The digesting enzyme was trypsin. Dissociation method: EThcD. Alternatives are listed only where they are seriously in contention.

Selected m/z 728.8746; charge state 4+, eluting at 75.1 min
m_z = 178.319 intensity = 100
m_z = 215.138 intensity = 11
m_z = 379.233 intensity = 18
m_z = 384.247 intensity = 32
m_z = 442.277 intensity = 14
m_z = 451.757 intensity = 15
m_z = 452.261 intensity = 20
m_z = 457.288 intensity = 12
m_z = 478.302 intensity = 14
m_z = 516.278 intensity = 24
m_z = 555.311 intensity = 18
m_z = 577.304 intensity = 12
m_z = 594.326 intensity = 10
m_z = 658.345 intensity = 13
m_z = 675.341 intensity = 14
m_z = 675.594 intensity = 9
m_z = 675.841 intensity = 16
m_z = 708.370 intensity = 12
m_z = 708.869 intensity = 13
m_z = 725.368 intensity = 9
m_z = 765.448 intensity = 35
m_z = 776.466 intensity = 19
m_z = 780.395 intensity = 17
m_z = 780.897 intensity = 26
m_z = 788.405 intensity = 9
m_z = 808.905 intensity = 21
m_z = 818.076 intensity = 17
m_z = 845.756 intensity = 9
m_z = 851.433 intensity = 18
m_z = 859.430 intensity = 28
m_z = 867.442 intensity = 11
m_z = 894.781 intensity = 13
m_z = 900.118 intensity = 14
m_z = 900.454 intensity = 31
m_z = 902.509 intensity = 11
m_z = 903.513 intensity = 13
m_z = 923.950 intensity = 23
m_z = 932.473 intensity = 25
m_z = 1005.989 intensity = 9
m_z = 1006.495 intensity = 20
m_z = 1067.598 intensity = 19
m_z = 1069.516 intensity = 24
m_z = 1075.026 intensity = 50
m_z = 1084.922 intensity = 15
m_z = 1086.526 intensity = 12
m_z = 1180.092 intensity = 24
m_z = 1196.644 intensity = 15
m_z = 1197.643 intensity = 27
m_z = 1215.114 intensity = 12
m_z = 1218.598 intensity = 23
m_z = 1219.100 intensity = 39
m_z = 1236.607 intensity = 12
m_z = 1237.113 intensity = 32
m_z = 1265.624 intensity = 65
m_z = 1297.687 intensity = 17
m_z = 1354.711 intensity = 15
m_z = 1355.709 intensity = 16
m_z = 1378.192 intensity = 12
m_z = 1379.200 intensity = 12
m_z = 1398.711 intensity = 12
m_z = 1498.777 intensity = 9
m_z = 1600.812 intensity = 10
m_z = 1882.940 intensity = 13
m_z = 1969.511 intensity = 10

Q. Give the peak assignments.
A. 1265.624 = c24++, 1075.026 = c20++, 1219.100 = z23++ 13C, 765.448 = z7, 384.247 = z3, 1237.113 = c23++, 900.454 = y25+++ 13C, 859.430 = z16++, 780.897 = z14++ 13C, 932.473 = z26+++, 1069.516 = z20++, 516.278 = z9++, 1180.092 = c22++, 1218.598 = z23++, 923.950 = z17++, 808.905 = z15++, 1006.495 = c19++, 1067.598 = c10, 776.466 = c7, 379.233 = c3, 555.311 = z5, 1297.687 = c12, 780.395 = z14++, 818.076 = y23+++, 1355.709 = c13 13C, 675.841 = y25++++ 13C2, 1196.644 = c11, 451.757 = z8++, 1354.711 = c13, 900.118 = y25+++, 442.277 = z4+H, 478.302 = c4, 675.341 = y25++++, 903.513 = z8+H, 894.781 = z25+++, 708.869 = z12++ 13C, 1882.940 = c18, 457.288 = y4, 1378.192 = c26++, 708.370 = z12++, 867.442 = y16++, 902.509 = z8, 215.138 = b2, 788.405 = y14++, 845.756 = z24+++, 675.594 = y25++++ 13C

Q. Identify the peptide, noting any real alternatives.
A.
- TLFVGIQHPGETGGSTWPEHLPNGKPR - 0.99